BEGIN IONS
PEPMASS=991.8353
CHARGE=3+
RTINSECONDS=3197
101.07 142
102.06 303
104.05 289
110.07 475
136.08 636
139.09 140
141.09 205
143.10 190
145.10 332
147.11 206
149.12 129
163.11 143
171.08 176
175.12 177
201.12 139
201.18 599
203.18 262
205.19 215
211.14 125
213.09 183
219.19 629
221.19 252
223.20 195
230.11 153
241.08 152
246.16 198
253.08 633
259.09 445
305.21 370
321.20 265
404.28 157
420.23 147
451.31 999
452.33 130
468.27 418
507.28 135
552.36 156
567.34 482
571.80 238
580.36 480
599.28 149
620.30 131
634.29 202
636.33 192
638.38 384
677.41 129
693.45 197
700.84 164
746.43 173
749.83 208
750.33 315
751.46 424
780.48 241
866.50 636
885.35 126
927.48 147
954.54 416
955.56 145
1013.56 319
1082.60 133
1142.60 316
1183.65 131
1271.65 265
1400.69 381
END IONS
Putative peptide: (itraq8)-YVALDFEEEMATSTQSSSLEK(itraq8) (confidence 99%)
Modifications: an iTRAQ 8-plex tag on the N-terminus and an iTRAQ 8-plex tag on K21
Molecular formula: C115[13C]14H205N29[15N]2O46S
Monoisotopic mass: 2972.4786 Da
Error: +1.8 ppm
Explained intensity: 48%
Bonds covered: 16 of 20
Observed mass: 2972.484 Da
Fragment matches: y1 at 451.31 | Y immonium at 136.08 | b5 at 866.50 | b2 at 567.34 | y2 at 580.36 | int EE at 259.09 | b4 at 751.46 | b1 at 468.27 | y6 at 954.54 | b3 at 638.38 | b9 at 1400.69 | b6 at 1013.56 | b7 at 1142.60 | E immonium at 102.06 | M immonium at 104.05 | b8 at 1271.65 | y4 at 780.48 | y3 at 693.45 | int TQ at 230.11 | int EE-H2O at 241.08 | Q immonium at 101.07 | int SL at 201.12 | y7 at 1082.60 | y8 at 1183.65

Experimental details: The origin of the sample is Penaeus vannamei. Digestion enzyme: trypsin. Instrument | Q Exactive HF.